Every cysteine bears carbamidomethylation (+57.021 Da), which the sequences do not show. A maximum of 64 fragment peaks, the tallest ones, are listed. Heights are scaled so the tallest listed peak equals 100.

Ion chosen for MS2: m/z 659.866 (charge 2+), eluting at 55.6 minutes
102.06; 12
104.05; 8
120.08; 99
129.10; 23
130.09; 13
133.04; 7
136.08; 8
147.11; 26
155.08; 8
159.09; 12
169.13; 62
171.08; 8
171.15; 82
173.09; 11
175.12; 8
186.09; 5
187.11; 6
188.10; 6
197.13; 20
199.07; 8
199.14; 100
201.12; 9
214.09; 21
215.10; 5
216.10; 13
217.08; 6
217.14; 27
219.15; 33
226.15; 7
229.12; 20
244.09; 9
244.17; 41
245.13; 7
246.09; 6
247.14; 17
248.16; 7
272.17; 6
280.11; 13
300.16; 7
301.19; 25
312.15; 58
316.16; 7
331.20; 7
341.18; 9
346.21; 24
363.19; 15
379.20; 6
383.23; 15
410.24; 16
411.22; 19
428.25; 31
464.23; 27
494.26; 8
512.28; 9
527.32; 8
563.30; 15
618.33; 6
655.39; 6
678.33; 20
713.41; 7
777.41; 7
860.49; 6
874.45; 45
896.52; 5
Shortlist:
1. VVFVPVDVTSEK - 0.99
Formula: C61H99N13O19 | Calculated mass: 1317.7180 Da | Share of listed intensity explained: 49% | Bonds covered: 8 of 11 | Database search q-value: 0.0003 | Source protein: 3-hydroxyacyl-CoA dehydrogenase type-2 (scu, O18404) | Precursor neutral mass: 1317.717 Da | Order not shown by the fragments: P5-V6, S10-E11
Identified fragments: immonium E (102.06) | immonium F (120.08) | y1-H2O (129.10) | y1-NH3 (130.09) | y1 (147.11) | a2 (171.15) | b2 (199.14) | internal PVD (312.15) | b3 (346.21) | y3 (363.19) | internal VPVD (411.22) | y4 (464.23) | y5 (563.30) | y6 (678.33) | y8 (874.45)

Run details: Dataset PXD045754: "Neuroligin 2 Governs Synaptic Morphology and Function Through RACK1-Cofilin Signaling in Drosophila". In terms of species, the sample is from Drosophila melanogaster. Digestion: trypsin. Acquisition: HCD on Q Exactive.